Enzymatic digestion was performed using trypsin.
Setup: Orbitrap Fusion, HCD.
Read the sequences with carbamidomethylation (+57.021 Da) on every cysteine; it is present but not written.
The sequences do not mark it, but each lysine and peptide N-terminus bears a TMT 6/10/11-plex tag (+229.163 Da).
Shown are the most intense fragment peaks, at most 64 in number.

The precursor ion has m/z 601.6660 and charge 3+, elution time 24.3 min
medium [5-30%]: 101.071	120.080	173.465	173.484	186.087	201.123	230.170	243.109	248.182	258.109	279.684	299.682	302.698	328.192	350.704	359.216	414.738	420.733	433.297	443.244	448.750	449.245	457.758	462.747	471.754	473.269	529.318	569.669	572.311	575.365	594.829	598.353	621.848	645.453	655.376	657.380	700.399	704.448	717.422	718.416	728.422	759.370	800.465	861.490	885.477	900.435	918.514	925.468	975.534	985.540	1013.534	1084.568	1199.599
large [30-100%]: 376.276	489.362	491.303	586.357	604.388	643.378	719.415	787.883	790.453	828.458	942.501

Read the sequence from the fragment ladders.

With m/z 601.6660 and charge 3+, the precursor has a neutral mass of 1801.976 Da.

y series, reading in from the C-terminus, initial value water plus a proton (19.018):
y1 376.276: +357.258 = K(+229.16)
y2 491.303: +115.027 = D
y3 604.388: +113.085 = L/I
y4 719.415: +115.027 = D
y5 790.453: +71.038 = A
y6 861.490: +71.037 = A
y7 918.514: +57.024 = G
y8 975.534: +57.020 = G
MH+ exceeds the last y ion by 827.45, corresponding to an unassigned stretch

b series, N-terminal end first, starting from the mass of a proton (1.007):
b2 473.269: +472.262 = a gap, perhaps D + Q, or E + N, or G + W, after taking off the terminal +229.16
b3 586.357: +113.088 = L/I
b4 643.378: +57.021 = G
b5 700.399: +57.021 = G
b6 828.458: +128.059 = Q
b7 885.477: +57.019 = G
b8 942.501: +57.024 = G
b9 1013.534: +71.033 = A
b10 1084.568: +71.034 = A
b11 1199.599: +115.031 = D
End of the b ladder to MH+ - H2O: 585.37 = an unassigned stretch

These singly charged ions give only part of the sequence: [472.262 Da]LGGQGGAADLDK. L is written for L/I.

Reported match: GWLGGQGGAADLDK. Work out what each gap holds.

The gap of 472.262 is (tmt)-GW, calculated 472.264.
The whole peptide comes to 1801.973 Da, against 1801.976 measured.

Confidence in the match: firm
Matched peaks: 376.276 -> y1 | 491.303 -> y2 | 604.388 -> y3 | 302.698 -> y3 2+ | 719.415 -> y4 | 790.453 -> y5 | 861.490 -> y6 | 918.514 -> y7 | 975.534 -> y8 | 473.269 -> b2 | 586.357 -> b3 | 643.378 -> b4 | 700.399 -> b5 | 828.458 -> b6 | 885.477 -> b7 | 942.501 -> b8 | 1013.534 -> b9 | 1084.568 -> b10 | 1199.599 -> b11 | 925.468 -> b8-NH3 | 800.465 -> a6 | 985.540 -> a9 | 186.087 -> int(GQ) | 243.109 -> int(GGQ) | 258.109 -> int(AAD) | 101.071 -> imm Q | 230.170 -> tag ion